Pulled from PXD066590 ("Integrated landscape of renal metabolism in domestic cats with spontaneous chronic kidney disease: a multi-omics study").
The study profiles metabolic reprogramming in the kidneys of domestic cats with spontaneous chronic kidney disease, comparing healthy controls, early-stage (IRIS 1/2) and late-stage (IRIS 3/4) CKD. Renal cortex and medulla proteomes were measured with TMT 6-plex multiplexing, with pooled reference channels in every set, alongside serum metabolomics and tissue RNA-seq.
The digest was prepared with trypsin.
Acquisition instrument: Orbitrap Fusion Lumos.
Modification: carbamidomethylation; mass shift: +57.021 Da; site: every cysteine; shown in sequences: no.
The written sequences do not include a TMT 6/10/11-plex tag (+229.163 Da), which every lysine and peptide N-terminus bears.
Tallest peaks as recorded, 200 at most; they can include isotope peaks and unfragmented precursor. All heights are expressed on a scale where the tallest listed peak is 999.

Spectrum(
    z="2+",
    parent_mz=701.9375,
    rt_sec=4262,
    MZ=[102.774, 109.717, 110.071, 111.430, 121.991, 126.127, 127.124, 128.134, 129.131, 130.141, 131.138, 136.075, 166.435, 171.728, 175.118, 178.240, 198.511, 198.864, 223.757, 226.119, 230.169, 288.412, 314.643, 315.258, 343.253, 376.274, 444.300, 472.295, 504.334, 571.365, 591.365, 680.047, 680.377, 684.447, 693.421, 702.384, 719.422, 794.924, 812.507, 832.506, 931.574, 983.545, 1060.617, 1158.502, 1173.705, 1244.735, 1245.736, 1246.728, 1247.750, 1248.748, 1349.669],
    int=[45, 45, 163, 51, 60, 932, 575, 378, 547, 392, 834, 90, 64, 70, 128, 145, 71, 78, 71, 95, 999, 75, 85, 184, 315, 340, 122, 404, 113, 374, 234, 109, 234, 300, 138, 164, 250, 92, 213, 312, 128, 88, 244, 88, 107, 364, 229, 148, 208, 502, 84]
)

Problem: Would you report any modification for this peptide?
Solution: No.

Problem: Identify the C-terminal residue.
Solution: K (lysine).

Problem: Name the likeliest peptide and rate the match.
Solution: LEVIQSQK (99%)

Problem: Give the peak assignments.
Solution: intact tag at 230.17, reporter ion at 126.13, reporter ion at 131.14, reporter ion at 127.12, reporter ion at 129.13, b2 at 472.30, reporter ion at 130.14, reporter ion at 128.13, b3 at 571.37, y1 at 376.27, b1 at 343.25, y5 at 832.51, b4 at 684.45, y4 at 719.42, y7 at 1060.62, y3 at 591.37, b5 at 812.51, a1 at 315.26, precursor-NH3++ at 693.42, y6 at 931.57, a2 at 444.30, y2 at 504.33

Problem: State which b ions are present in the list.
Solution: b1, b2, b3, b4 and b5.